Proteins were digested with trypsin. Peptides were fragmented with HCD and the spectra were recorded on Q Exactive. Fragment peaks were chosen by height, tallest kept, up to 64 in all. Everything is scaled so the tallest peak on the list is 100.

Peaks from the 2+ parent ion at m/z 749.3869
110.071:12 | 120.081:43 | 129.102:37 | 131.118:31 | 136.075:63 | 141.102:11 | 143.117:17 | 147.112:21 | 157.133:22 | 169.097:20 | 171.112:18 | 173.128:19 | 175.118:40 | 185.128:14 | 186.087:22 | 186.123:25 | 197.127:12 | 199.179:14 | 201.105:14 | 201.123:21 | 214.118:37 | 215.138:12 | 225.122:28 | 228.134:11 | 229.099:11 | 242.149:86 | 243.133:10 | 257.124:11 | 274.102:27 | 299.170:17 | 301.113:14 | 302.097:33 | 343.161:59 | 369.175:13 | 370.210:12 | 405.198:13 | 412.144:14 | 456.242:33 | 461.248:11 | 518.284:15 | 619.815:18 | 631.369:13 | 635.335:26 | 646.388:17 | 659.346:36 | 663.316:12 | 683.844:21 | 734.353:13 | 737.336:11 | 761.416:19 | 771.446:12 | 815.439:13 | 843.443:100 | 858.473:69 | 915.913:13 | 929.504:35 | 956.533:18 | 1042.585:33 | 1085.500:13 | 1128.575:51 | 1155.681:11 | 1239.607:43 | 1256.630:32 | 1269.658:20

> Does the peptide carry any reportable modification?
No, there is none to report.

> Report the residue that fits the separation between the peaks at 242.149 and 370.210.
They sit 128.061 apart, and that matches glutamine (Q) (residue mass 128.059).

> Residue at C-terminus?
Lysine, K.

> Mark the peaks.
m/z 147.112: y(1) +K
m/z 405.198: y(3) +EE
m/z 518.284: y(4) +L
m/z 631.369: y(5) +I
m/z 843.443: y(7) +PD
m/z 956.533: y(8) +I
m/z 1128.575: y(10) +GD
m/z 1256.630: y(11) +Q
m/z 242.149: b(2) +IQ
m/z 370.210: b(3) +Q
m/z 129.102: y(1)-H2O
m/z 1239.607: y(11)-NH3
m/z 619.815: y(11)-H2O(2+)
m/z 683.844: y(12)-H2O(2+)
m/z 225.122: b(2)-NH3
m/z 301.113: internal-QGD

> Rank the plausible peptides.
IQQGDIPDILEEK
Estimated confidence: probable